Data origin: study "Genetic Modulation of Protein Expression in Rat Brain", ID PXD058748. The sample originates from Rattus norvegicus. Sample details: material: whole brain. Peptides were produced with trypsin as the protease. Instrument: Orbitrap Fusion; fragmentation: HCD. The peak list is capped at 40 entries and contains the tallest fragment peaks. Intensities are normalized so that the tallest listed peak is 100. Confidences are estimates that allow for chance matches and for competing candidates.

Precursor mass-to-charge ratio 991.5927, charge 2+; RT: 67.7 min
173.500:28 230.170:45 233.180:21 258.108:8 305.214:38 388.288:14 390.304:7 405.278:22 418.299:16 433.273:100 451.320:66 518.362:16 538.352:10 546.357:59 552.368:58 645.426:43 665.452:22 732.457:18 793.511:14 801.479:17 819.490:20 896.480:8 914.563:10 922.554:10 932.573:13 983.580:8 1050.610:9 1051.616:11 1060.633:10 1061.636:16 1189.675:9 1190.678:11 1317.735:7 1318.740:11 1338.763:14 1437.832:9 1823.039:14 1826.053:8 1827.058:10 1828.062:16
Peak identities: 258.11: int. QE, 305.21: tag ion, 405.28: a1, 433.27: b1, 451.32: y1, 518.36: a2, 546.36: b2, 552.37: y2, 645.43: b3, 665.45: y3, 732.46: b4, 793.51: y4, 801.48: b5-H2O, 819.49: b5, 914.56: b6-H2O, 922.55: y5, 932.57: b6, 1050.61: y6, 1051.62: y6 13C, 1060.63: b7, 1189.68: b8, 1190.68: b8 13C, 1317.74: b9, 1318.74: b9 13C
Candidate peptides:
#1 (+304.21)-QIVSSIQEQITK(+304.21) (almost certain, 99%)
Modifications: a TMTpro tag on the N-terminus and a TMTpro tag on K12; Error: +0.2 ppm; Intensity explained: 71%; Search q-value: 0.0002; From protein: Spectrin repeat containing nuclear envelope protein 1 (Syne1, A0ABK0LEP2); Order taken from the database: none